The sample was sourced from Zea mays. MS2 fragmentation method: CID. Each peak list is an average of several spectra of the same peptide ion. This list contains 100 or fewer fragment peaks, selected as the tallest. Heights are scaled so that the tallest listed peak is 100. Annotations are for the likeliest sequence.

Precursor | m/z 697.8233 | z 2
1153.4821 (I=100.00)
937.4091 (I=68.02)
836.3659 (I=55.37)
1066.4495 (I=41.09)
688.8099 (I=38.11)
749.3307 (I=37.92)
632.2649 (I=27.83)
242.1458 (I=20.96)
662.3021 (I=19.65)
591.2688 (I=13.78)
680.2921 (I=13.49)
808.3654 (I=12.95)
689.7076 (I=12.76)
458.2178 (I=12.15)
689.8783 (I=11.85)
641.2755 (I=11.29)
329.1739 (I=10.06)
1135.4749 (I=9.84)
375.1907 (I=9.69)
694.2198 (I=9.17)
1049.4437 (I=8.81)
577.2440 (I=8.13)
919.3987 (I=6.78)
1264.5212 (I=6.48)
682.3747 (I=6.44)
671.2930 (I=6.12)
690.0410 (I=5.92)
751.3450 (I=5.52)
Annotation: b2 = 242.1458 | b3 = 329.1739 | y3 = 375.1907 | b4 = 458.2178 | y11 2+ = 577.2440 | y5 = 591.2688 | y12-H2O 2+ = 632.2649 | y12 2+ = 641.2755 | y6 = 662.3021 | prec-H2O 2+ = 688.8099 | y7 = 749.3307 | y8 = 836.3659 | y9-H2O = 919.3987 | y9 = 937.4091 | y10 = 1066.4495 | y11-H2O = 1135.4749 | y11 = 1153.4821 | y12-NH3 = 1264.5212
Best match: LQSETSSASEAER [99%]
Formula: C54H91N17O26; Intensity explained: 84%; Bonds covered: 9 of 12